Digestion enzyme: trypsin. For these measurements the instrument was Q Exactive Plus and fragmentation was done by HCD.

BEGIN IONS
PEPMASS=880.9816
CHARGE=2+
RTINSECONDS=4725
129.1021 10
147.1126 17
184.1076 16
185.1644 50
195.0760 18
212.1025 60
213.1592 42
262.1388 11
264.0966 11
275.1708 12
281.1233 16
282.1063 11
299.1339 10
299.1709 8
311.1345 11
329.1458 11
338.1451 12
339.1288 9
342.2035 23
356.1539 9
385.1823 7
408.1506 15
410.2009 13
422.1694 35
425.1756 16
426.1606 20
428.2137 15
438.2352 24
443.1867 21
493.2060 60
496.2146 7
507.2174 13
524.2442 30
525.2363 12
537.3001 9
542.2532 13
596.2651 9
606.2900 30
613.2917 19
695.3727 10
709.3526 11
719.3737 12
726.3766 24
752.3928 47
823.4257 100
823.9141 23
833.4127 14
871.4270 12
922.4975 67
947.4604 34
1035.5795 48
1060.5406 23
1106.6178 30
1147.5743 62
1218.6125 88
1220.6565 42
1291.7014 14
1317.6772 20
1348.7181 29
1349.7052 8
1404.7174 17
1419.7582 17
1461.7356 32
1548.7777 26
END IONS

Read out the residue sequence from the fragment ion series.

Charge 2+ and m/z 880.9816 put the neutral mass of the precursor at 1759.949 Da.

The y-ion series, read from the C-terminus, with a start of 19.018 (water plus a proton):
y1 147.1126: +128.0948 = K
y? 275.1708: +128.0582 = maybe Q, or A + G; order not shown
y? 438.2352: +163.0644 = Y
y? 537.3001: +99.0649 = V
y? 695.3727: +158.0726 = maybe A + S, or G + T; order not shown
y? 752.3928: +57.0201 = G
y? 823.4257: +71.0329 = A
y? 922.4975: +99.0718 = V
y? 1035.5795: +113.0820 = L/I
y? 1106.6178: +71.0383 = A
y? 1220.6565: +114.0387 = N
y? 1291.7014: +71.0449 = A
y? 1348.7181: +57.0167 = G
y? 1419.7582: +71.0401 = A
Beyond the last y ion, up to the whole peptide (MH+): 341.20 = residues not identified by this step

With a proton (1.007) as the starting point, the b ladder from the N-terminus reads:
b2 213.1592: +212.1519 = maybe L/I + V; order not shown
b3 342.2035: +129.0443 = E
b? 726.3766: +384.1731 = residues not identified by this step

Reading, N- to C-terminus: [212.1519]EAGANALVAG[158.0726]VY[128.0582]K (unresolved stretches are given as masses). L = Leu or Ile.

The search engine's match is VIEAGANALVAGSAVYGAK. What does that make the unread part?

Gap 212.1519 -> VI (212.152)
Gap 158.0726 -> SA (158.069)
Gap 128.0582 -> GA (128.059)
Whole peptide: calculated 1759.947 Da, measured 1759.949.

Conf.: high
Peak labels: 129.1021 = y1-H2O+; 147.1126 = y1+; 185.1644 = a2+; 213.1592 = b2+; 275.1708 = y3+; 299.1709 = internal-NAL; 329.1458 = internal-EAGA; 342.2035 = b3+; 438.2352 = y4+; 537.3001 = y5+; 695.3727 = y7+; 709.3526 = b8-NH3+; 726.3766 = b8+; 752.3928 = y8+; 823.4257 = y9+; 922.4975 = y10+; 1035.5795 = y11+; 1106.6178 = y12+; 1220.6565 = y13+; 1291.7014 = y14+; 1348.7181 = y15+; 1419.7582 = y16+